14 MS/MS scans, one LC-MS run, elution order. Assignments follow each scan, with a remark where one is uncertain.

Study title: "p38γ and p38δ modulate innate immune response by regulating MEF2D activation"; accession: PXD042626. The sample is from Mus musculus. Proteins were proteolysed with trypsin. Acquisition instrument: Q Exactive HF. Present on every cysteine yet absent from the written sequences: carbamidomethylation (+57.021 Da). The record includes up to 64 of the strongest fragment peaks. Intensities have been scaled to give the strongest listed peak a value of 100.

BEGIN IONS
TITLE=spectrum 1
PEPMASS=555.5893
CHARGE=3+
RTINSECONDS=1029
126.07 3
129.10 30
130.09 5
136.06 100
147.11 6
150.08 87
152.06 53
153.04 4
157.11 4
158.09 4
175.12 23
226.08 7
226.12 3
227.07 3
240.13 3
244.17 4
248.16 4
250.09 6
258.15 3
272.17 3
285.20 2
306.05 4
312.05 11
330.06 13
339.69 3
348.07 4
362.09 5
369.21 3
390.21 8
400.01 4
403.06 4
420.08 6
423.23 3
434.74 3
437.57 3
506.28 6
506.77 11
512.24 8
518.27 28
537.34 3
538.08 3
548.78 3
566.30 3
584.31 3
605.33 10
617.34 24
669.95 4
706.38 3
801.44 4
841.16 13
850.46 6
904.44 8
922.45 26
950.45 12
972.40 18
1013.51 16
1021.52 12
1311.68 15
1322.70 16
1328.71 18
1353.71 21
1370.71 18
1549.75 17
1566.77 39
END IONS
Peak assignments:
mz,ion
157.11,y1-H2O
158.09,y1-NH3
175.12,y1
227.07,b2-H2O
390.21,y3
512.24,b4-NH3
518.27,y4
617.34,y5
950.45,b8-H3PO4
1322.70,y11-H3PO4
Sequence: (ac)-SDKRQSS(ph)HVQSQR
Estimated confidence: toss-up
Also possible: (ac)-SDKRQS(ph)SHVQSQR [long shot]; (ac)-S(ph)DKRQSSHVQSQR [long shot]

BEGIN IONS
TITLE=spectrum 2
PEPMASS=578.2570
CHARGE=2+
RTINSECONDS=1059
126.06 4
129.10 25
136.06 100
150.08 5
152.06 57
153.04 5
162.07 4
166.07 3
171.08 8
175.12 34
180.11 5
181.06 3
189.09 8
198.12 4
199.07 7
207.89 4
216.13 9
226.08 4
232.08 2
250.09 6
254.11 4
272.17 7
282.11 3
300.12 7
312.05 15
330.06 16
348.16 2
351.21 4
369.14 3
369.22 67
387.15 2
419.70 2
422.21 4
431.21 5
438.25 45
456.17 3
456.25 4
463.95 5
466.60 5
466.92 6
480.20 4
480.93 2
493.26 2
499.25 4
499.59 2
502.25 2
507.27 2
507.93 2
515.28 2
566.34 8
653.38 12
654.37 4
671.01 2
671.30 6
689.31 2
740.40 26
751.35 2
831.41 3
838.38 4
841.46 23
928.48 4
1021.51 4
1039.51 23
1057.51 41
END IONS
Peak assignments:
mz,ion
175.12,y1
189.09,a2
199.07,b2-H2O
272.17,y2
300.12,b3-H2O
351.21,y3-H2O
369.22,y3
387.15,b4-H2O
419.70,y7++
438.25,y4-H3PO4
566.34,y5-H3PO4
689.31,b7-H3PO4
740.40,y7-H3PO4
751.35,y6
838.38,y7
841.46,y8-H3PO4
928.48,y9-H3PO4
Sequence: ESTSSKS(ph)PPR
Estimated confidence: near certain
Also possible: nothing close
Calculated mass: 1154.4969 Da

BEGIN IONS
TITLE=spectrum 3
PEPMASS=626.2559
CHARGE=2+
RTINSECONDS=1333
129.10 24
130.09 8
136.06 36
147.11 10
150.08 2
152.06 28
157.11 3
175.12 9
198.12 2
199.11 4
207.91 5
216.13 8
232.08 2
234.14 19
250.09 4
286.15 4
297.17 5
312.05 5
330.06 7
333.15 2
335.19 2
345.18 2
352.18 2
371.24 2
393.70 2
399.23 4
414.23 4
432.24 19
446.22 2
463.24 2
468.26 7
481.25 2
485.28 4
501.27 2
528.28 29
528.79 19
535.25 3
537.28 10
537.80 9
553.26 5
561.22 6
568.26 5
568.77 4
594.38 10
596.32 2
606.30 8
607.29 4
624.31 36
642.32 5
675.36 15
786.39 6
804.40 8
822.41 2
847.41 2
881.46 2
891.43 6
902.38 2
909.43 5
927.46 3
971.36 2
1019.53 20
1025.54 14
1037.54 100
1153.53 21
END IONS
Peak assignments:
mz,ion
129.10,y1-H2O
130.09,y1-NH3
147.11,y1
216.13,y2-H2O
234.14,y2
286.15,b2
335.19,y3
371.24,a3
399.23,b3
414.23,y4-H2O
432.24,y4
468.26,b4-H3PO4
501.27,y5-H3PO4
Sequence: REIS(ph)SS(ph)PTSK
Estimated confidence: toss-up
Also possible: REISS(ph)S(ph)PTSK [long shot]; REIS(ph)S(ph)SPTSK [long shot]

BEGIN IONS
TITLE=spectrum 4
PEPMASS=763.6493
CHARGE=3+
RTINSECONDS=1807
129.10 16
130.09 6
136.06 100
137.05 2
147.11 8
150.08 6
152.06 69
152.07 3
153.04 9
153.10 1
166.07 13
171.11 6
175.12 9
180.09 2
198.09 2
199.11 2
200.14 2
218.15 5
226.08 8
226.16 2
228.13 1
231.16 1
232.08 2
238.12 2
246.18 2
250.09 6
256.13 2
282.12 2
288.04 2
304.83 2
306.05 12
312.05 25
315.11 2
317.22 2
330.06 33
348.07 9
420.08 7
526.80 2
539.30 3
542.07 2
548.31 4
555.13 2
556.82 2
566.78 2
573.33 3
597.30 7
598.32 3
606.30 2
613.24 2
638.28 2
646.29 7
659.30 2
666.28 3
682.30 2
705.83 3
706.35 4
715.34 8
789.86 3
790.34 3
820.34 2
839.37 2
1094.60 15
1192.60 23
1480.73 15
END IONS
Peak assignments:
mz,ion
129.10,y1-H2O
130.09,y1-NH3
147.11,y1
171.11,a2
199.11,b2
200.14,y2-H2O
218.15,y2
228.13,a3
238.12,b3-H2O
256.13,b3
317.22,y3
598.32,y6
613.24,b6-H3PO4
789.86,y15++
1480.73,y15-H3PO4
Sequence: TPGCQS(ph)PGPGHRS(ph)PDSGHVAK
Estimated confidence: very likely
Also possible: nothing close
Calculated mass: 2287.9195 Da

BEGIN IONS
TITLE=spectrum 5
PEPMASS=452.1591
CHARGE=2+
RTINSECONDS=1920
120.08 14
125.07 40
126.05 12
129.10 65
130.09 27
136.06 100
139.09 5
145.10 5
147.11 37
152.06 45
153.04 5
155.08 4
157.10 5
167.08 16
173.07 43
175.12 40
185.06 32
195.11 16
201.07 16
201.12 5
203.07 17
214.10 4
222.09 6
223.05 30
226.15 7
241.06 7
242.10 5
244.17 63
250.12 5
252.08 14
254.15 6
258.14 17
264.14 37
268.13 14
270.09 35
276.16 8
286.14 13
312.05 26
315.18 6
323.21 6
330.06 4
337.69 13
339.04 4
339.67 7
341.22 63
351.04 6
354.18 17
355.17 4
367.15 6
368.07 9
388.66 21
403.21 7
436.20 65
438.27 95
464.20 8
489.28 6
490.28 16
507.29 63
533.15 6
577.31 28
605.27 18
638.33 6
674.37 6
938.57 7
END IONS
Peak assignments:
mz,ion
129.10,y1-H2O
130.09,y1-NH3
147.11,y1
201.07,b2-H3PO4
226.15,y2-H2O
244.17,y2
254.15,y5-H3PO4++
323.21,y3-H2O
341.22,y3
368.07,b3-H3PO4
438.27,y4
507.29,y5-H3PO4
605.27,y5
638.33,y6-H3PO4
Sequence: S(ph)MS(ph)PPPK
Estimated confidence: near certain
Also possible: nothing close
Calculated mass: 902.3010 Da

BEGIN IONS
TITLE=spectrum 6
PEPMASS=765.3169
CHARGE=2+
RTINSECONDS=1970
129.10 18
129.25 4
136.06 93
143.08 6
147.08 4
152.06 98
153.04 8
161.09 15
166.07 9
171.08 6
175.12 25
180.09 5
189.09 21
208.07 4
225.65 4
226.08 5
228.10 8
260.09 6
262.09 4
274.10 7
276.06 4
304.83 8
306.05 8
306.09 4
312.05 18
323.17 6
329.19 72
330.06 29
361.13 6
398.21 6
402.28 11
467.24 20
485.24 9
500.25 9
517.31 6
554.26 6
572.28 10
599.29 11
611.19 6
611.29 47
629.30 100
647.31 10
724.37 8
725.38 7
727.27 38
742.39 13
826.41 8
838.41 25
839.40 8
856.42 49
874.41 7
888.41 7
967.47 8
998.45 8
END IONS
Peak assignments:
mz,ion
161.09,a2
171.08,b2-H2O
175.12,y1
189.09,b2
228.10,b3-H2O
260.09,internal GDS
274.10,internal TGD
329.19,y3
361.13,b4
398.21,y4-H3PO4
485.24,y5-H3PO4
572.28,y6-H3PO4
629.30,y7-H3PO4
727.27,y7
742.39,y8-H3PO4
856.42,y9-H3PO4
Sequence: STGDSQNLGSSS(ph)PGR
Estimated confidence: very likely
Also possible: nothing close
Calculated mass: 1528.6155 Da

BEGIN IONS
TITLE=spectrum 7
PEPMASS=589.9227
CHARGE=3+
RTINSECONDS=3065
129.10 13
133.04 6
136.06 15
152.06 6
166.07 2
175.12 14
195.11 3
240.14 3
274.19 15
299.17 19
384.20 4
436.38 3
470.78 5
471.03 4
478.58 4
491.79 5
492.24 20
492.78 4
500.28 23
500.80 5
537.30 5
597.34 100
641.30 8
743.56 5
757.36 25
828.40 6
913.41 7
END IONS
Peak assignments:
mz,ion
133.04,immonium C(cam)
175.12,y1
195.11,internal PP
274.19,y2
299.17,y5++
384.20,b4-H3PO4
500.28,y4
597.34,y5
641.30,b7-H3PO4
757.36,y6
828.40,y7
913.41,b10-H3PO4
Sequence: RASS(ph)AGESNACPPEVR
Estimated confidence: toss-up
Also possible: RAS(ph)SAGESNACPPEVR [toss-up]; RASSAGES(ph)NACPPEVR [long shot]

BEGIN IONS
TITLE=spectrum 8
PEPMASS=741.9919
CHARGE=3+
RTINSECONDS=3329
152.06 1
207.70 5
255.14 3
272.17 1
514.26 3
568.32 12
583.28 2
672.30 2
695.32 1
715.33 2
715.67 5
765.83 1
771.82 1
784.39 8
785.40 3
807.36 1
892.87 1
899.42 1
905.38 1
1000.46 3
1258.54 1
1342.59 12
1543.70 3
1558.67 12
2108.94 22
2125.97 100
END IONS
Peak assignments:
mz,ion
255.14,y2-NH3
272.17,y2
514.26,b4
568.32,y5
583.28,b5-H3PO4
784.39,y7
899.42,y8
1000.46,y9
1258.54,y11
1342.59,b11-H3PO4
1543.70,y13
1558.67,b13-H3PO4
Sequence: RLEDS(ph)EREETDSEPQAPR
Estimated confidence: very likely
Also possible: nothing close
Calculated mass: 2222.9441 Da

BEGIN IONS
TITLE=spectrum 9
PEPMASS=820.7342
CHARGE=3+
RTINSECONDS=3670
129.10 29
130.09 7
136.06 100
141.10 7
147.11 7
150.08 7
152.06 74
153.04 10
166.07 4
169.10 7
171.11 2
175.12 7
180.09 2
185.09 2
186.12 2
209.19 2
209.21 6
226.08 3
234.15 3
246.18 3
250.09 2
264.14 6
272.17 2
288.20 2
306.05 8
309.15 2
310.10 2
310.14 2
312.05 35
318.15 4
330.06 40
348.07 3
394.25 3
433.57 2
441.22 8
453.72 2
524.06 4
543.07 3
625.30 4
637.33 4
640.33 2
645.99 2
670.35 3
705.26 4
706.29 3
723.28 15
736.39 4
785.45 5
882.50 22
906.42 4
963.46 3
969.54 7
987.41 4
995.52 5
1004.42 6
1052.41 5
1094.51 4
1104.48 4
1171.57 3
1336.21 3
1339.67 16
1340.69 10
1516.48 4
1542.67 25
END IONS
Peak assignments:
mz,ion
129.10,y1-H2O
130.09,y1-NH3
147.11,y1
246.18,y2
441.22,b4-H3PO4
625.30,b6-H3PO4
670.35,y13++
705.26,b6-H2O
723.28,b6
785.45,y7
882.50,y8
969.54,y9
1004.42,b9-H2O
1104.48,b10-NH3
1171.57,y11
1339.67,y13
Sequence: RSS(ph)QPSPTTVPASDSPPAKQDVK
Estimated confidence: toss-up
Also possible: RS(ph)SQPSPTTVPASDSPPAKQDVK [long shot]; RSSQPS(ph)PTTVPASDSPPAKQDVK [long shot]

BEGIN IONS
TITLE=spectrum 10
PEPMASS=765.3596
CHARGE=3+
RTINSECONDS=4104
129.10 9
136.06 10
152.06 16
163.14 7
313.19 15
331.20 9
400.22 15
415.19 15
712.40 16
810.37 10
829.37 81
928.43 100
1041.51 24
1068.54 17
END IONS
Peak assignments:
mz,ion
129.10,y1-H2O
313.19,y3-H2O
331.20,y3
400.22,y4-H3PO4
415.19,b7++
712.40,y7-H3PO4
810.37,y7
829.37,b7
928.43,b8
1041.51,b9
1068.54,y11-H3PO4
Sequence: SPERTEEVLSPDGSPSKS(ph)PSK
Estimated confidence: likely
Also possible: SPERTEEVLSPDGSPSKSPS(ph)K [long shot]

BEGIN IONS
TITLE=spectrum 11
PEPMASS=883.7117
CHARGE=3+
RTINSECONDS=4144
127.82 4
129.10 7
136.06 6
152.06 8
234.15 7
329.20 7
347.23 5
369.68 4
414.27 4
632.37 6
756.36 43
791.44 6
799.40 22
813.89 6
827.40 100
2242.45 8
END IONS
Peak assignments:
mz,ion
129.10,y1-H2O
234.15,y2
329.20,b3
347.23,y3
369.68,b7-H2O++
756.36,b7
791.44,y7
799.40,a8
827.40,b8
Sequence: TARPNSEAPLS(ph)GS(ph)EDADDSNKLSK
Estimated confidence: very likely
Also possible: nothing close
Calculated mass: 2648.1004 Da

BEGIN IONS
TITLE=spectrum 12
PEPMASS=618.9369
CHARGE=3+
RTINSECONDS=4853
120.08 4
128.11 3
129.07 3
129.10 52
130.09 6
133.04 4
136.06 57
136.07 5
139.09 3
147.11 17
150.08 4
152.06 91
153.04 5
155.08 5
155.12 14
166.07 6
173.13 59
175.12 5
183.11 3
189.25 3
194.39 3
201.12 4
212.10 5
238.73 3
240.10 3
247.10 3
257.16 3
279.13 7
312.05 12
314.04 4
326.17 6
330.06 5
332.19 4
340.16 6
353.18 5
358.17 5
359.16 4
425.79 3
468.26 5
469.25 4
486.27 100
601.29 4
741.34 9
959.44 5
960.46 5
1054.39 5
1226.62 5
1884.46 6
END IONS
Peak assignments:
mz,ion
129.10,y1-H2O
130.09,y1-NH3
133.04,immonium C(cam)
147.11,y1
173.13,a2
183.11,b2-H2O
201.12,b2
212.10,internal PGG
257.16,y2-H2O
326.17,internal PLD
332.19,y3
340.16,internal PGGQ
359.16,internal DKD
469.25,y5-NH3
486.27,y5
601.29,y6
959.44,y9
1226.62,y12
Sequence: SIS(ph)TCGPLDKDDPGGQK
Estimated confidence: toss-up
Also possible: SIST(ph)CGPLDKDDPGGQK [long shot]; S(ph)ISTCGPLDKDDPGGQK [long shot]

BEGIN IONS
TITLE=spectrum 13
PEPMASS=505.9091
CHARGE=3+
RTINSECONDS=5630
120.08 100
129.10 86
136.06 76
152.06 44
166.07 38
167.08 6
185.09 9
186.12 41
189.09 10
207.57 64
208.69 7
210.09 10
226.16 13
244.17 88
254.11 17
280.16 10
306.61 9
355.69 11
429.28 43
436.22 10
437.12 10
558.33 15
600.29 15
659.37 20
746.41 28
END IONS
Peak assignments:
mz,ion
120.08,immonium F
129.10,y1-H2O
226.16,y2-H2O
244.17,y2
429.28,y4
558.33,y5
659.37,y6
746.41,y7
Sequence: ASS(ph)PSLFSTEGKPK
Estimated confidence: toss-up
Also possible: AS(ph)SPSLFSTEGKPK [long shot]; ASSPS(ph)LFSTEGKPK [long shot]

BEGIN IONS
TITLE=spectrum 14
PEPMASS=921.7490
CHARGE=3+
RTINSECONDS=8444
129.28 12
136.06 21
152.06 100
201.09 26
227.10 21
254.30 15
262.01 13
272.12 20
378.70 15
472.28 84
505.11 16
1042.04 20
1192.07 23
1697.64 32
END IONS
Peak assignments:
mz,ion
201.09,b2
272.12,b3
472.28,y4
Sequence: AEALSS(ph)LHGDDQDSEDEVLTVPEVK
Estimated confidence: long shot
Also possible: AEALSSLHGDDQDS(ph)EDEVLTVPEVK [long shot]; AEALSSLHGDDQDSEDEVLT(ph)VPEVK [long shot]; AEALS(ph)SLHGDDQDSEDEVLTVPEVK [long shot]